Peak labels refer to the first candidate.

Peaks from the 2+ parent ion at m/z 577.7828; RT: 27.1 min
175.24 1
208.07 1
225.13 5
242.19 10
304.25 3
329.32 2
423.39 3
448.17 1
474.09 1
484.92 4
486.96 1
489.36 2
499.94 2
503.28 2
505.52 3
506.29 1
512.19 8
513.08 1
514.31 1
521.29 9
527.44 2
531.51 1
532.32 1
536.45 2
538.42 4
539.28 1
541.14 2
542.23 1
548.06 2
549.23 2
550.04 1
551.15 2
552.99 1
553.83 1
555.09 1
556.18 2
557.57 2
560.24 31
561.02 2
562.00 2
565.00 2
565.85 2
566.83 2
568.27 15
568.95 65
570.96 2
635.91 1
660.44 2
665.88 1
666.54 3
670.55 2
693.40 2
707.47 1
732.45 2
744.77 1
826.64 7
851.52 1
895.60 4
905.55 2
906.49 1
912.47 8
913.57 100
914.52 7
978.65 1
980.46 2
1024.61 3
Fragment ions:
b2-NH3+	225.13
b2+	242.19
y3+	423.39
b4+	489.36
y8++	521.29
y4+	538.42
y4+ 13C	539.28
prec-H2O++	568.95
y5+	666.54
b6+	732.45
y6+	826.64
y7-H2O+	895.60
y7+	913.57
y7+ 13C	914.52
y8-NH3+	1024.61
Peptide call: IQSC(+57.02)QDLER(+6.02) - 99%
PTMs: carbamidomethylation on C4 and a heavy SILAC label on R9; Calculated monoisotopic mass: 1153.5493 Da; Precursor error: +1.5 ppm; Matched intensity: 62%; Backbone bonds with an ion: 6 of 8; Taxon: Saccharomyces cerevisiae

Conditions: Material from Saccharomyces cerevisiae was analysed. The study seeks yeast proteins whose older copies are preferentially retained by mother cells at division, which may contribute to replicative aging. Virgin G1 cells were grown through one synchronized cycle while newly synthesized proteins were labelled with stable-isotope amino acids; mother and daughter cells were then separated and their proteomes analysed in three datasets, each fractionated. Experimental condition: run type: fraction series; material: daughter cells; time: one synchronized cell cycle from virgin G1 cells; fraction: 4. Protease for the digest: trypsin. Instrument: LTQ Orbitrap. MS2 resolution: low (0.5 m/z tolerance).